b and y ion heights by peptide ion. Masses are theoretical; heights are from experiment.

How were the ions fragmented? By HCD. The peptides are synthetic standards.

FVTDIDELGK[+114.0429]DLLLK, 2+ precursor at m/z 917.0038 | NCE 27
147.113 18 y1
247.144 39 b2
260.197 25 y2
348.192 12 b3
373.281 14 y3
463.219 41 b4
486.365 12 y4
576.303 19 b5
601.392 17 y5
629.356 6 y10++
685.898 10 y11++
691.330 11 b6
730.867 3 b12++
743.412 14 y12++
787.409 3 b13++
793.935 100 y13++
820.372 14 b7
843.530 17 y6
843.951 5 b14++
900.551 90 y7
933.456 13 b8
990.478 4 b9
1013.635 40 y8
1142.678 28 y9
1232.616 5 b10
1257.705 86 y10
1347.643 5 b11
1370.789 19 y11
1460.727 4 b12
1485.816 16 y12
1573.811 7 b13
1586.864 28 y13
1686.895 4 b14

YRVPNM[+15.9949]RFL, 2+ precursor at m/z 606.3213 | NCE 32
132.102 29 y1
279.170 35 y2
320.172 100 b2
419.240 60 b3
467.240 81 b7++
540.774 21 b8++
630.336 40 b5
777.371 27 b6
793.403 90 y6
892.471 69 y7

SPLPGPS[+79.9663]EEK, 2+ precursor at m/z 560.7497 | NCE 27
147.113 9 y1
185.092 45 b2
276.155 5 y2
298.176 46 b3
395.229 4 b4
412.165 18 y7++
452.250 3 b5
468.707 12 y8++
517.234 5 y9++
823.323 100 y7
936.407 8 y8

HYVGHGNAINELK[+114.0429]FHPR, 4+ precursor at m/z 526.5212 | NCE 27
175.119 8 y1
205.119 10 y3++
272.172 93 y2
278.653 10 y4++
297.643 51 b5++
301.130 23 b2
326.154 20 b6++
383.175 54 b7++
399.722 22 y5++
409.231 50 y3
418.694 72 b8++
456.264 25 y6++
457.219 20 b4
475.236 29 b9++
516.595 13 b13+++
520.785 10 y7++
532.257 41 b10++
556.299 92 y4
568.629 10 y14+++
577.807 51 y8++
594.278 18 b5
596.778 100 b11++
601.652 25 y15+++
611.304 49 b15+++
634.349 47 y9++
653.320 37 b12++
656.006 40 y16+++
669.867 32 y10++
726.889 23 y11++
755.400 50 y12++
798.437 41 y5
852.440 10 y14++
911.521 10 y6

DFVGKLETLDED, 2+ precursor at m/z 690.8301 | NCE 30
134.045 12 y1
263.103 100 b2
362.171 16 b3
378.114 19 y3
419.193 4 b4
547.287 2 b5
559.790 4 b10++
592.246 6 y5
660.372 18 b6
789.414 17 b7
890.462 12 b8
1003.546 12 b9
1019.489 41 y9
1118.573 47 b10

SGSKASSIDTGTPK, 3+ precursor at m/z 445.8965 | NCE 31
145.061 13 b2
147.113 9 y1
232.093 1 b3
244.166 92 y2
252.145 5 y5++
303.148 2 b7++
309.658 4 y6++
345.213 6 y3
360.188 10 b4
402.235 19 y4
431.225 12 b5
488.751 6 y10++
496.238 1 b11++
503.282 43 y5
518.257 14 b6
552.798 4 y11++
596.314 2 y12++
605.289 84 b7
618.309 100 y6
624.825 2 y13++
718.373 7 b8
731.393 4 y7
818.425 3 y8
833.400 8 b9
905.457 3 y9
976.495 4 y10

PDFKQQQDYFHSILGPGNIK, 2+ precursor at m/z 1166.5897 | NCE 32
213.087 19 b2
360.155 28 b3
488.250 28 b4
528.314 51 y5
585.336 100 y6
616.309 30 b5
698.420 50 y7
744.367 17 b6
811.504 18 y8
872.426 17 b7
874.426 7 b14++
898.536 29 y9
987.453 32 b8
1035.595 31 y10
1036.995 7 b18++
1060.550 33 y18++
1182.663 9 y11
1297.585 6 b10
1345.726 22 y12
1434.644 7 b11
1460.753 8 y13
1716.870 6 y15